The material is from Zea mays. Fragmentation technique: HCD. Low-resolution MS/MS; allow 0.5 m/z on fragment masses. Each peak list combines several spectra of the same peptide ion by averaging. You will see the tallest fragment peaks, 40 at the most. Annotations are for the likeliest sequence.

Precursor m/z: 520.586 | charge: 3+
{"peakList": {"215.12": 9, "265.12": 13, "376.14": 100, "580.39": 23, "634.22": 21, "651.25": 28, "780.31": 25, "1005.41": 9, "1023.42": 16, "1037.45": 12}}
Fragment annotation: 376.14 (y4), 580.39 (y10++), 1037.45 (b9), 215.12 (y2-NH3), 634.22 (y6-NH3), 1005.41 (y9-NH3), 651.25 (y6 or b6), 780.31 (y7 or b7)
Likeliest peptide: ALDTHIEEQFGSGR
Posterior probability: 90%
Modifications: none
Molecular formula: C66H102N20O24
Calculated mass: 1558.7376 Da
Matched intensity: 89%
Cleavages seen: 3 of 13
Residues the ladder does not order: A1-T4, H5-Q9, G11-R14